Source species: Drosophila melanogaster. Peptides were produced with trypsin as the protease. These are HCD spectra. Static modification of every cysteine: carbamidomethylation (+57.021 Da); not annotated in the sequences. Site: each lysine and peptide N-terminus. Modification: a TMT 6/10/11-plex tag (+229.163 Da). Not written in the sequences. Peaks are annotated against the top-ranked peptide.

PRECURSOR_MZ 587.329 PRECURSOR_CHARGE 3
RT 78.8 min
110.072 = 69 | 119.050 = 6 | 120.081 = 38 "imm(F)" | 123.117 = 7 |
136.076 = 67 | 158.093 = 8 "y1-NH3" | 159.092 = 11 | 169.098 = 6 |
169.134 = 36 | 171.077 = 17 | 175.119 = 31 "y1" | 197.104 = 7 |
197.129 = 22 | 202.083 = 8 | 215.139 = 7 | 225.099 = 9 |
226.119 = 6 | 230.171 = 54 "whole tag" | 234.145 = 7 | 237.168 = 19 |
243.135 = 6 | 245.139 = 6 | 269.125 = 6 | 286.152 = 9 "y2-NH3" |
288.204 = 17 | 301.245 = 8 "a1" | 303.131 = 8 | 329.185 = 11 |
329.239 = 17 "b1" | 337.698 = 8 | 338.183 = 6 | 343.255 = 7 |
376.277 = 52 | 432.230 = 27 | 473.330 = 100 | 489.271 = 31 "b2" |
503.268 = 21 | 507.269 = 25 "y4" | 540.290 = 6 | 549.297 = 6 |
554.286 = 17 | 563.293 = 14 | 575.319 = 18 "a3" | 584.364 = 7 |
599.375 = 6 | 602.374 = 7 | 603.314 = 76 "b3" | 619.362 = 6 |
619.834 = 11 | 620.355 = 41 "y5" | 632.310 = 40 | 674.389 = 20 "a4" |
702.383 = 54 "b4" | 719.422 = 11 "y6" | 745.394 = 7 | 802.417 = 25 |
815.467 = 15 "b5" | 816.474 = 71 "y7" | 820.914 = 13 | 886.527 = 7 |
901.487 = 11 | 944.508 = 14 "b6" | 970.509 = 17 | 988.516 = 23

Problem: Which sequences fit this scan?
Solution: VCNVLEPVLGFQR, confident

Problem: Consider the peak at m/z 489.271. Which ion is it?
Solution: m/z 489.271 is assigned as b2, that is, the first 2 residues (VC), charge 1+.